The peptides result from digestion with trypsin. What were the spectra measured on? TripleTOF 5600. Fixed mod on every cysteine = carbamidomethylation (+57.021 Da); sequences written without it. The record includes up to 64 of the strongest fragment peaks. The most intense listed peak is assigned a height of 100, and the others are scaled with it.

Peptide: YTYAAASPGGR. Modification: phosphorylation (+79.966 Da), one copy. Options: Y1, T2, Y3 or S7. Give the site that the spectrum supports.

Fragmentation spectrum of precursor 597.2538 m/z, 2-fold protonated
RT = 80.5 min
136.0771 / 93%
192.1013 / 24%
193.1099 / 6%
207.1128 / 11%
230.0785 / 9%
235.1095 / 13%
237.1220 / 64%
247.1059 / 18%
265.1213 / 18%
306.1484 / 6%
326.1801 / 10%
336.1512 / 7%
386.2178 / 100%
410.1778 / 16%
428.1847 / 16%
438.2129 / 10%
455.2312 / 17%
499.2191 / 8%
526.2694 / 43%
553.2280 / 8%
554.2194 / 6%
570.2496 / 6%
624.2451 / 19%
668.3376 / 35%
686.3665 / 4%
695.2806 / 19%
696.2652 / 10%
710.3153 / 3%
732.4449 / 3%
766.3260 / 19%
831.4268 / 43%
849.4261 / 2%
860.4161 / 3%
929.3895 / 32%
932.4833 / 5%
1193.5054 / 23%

S7 accounts for y6 at 624.2451, y7 at 695.2806 and y8 at 766.3260, which Y3 cannot do. Modification at S7 explains y7 at 695.2806, y8 at 766.3260 and y9 at 929.3895; modification at T2 does not. Take y7 at 695.2806, y8 at 766.3260 and y9 at 929.3895: this evidence fits S7 and not Y1. The modification is placed on S7, which gives YTYAAAS[+79.9663]PGGR.

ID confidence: 0.99
Marked peaks:
136.08 → imm(Y)
207.11 → internal YA-CO
235.11 → internal YA
237.12 → a2
247.11 → b2-H2O
265.12 → b2
386.22 → y4
410.18 → b3-H2O
428.18 → b3
455.23 → y5-H3PO4
499.22 → b4
526.27 → y6-H3PO4
570.25 → b5
624.25 → y6
668.34 → y8-H3PO4
695.28 → y7
710.32 → b7-H3PO4
766.33 → y8
831.43 → y9-H3PO4
929.39 → y9
1193.51 → parent